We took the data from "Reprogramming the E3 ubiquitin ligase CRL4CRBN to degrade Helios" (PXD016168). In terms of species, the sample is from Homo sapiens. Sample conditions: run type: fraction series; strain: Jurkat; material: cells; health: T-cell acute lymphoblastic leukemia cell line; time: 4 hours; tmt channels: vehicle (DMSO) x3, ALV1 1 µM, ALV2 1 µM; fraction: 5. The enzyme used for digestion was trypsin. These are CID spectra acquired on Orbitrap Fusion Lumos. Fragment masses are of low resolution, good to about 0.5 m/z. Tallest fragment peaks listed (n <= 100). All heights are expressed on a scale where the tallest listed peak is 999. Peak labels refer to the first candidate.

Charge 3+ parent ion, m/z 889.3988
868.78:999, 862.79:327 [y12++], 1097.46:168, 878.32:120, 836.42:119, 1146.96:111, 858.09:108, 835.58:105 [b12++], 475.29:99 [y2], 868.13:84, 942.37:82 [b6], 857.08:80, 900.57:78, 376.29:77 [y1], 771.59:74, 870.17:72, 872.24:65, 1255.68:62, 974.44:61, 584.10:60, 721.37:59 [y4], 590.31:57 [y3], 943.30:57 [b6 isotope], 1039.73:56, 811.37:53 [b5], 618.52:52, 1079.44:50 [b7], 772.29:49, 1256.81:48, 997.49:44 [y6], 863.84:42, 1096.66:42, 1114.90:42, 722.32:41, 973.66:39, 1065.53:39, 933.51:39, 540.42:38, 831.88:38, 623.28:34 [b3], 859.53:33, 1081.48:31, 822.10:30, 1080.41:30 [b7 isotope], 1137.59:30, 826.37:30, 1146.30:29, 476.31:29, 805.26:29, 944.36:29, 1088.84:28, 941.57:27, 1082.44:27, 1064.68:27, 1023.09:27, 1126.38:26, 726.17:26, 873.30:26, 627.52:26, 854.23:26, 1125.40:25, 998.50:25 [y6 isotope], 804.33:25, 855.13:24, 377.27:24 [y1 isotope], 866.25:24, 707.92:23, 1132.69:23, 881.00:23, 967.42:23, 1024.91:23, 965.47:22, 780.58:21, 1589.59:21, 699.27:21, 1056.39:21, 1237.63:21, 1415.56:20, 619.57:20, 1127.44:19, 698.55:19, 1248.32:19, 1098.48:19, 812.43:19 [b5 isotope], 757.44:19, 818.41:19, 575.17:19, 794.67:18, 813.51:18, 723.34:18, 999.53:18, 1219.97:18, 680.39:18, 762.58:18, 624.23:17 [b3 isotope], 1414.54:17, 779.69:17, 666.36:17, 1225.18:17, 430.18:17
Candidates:
1. (+229.16)-TYEGMMHSSC(+57.02)QQEM(+15.99)MDVK(+229.16) [favoured]
2. (+229.16)-TYEGMMHSSC(+57.02)QQEMM(+15.99)DVK(+229.16) [outside chance]
Too few site-determining ions to place the modification firmly.
Source protein: Acyl-protein thioesterase 1 (LYPLA1, O75608)
Location: 202-219
Species: Homo sapiens
Neutral mass: 2665.175 Da